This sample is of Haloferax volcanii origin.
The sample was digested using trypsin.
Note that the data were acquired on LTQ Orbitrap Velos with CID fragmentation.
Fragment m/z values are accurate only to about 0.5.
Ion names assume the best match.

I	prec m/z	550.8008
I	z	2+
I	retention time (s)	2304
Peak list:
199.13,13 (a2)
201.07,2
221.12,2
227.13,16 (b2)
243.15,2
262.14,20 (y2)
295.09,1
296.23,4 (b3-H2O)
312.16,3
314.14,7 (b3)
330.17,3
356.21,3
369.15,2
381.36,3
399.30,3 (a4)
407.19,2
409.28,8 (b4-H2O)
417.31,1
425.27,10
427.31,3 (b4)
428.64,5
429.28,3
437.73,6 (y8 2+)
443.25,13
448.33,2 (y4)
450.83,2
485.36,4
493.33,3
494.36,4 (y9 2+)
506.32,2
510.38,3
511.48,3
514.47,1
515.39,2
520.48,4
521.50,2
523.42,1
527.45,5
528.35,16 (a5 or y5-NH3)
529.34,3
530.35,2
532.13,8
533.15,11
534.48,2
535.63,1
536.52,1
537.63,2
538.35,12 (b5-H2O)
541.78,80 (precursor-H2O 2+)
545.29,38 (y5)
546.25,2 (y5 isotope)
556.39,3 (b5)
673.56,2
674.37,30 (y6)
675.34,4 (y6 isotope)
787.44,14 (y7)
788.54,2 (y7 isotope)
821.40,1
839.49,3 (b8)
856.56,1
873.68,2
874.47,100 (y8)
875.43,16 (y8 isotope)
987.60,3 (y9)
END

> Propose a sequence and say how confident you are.
ILSLEPGESR, 99%

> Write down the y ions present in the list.
y2, y4, y5, y6, y7, y8 and y9.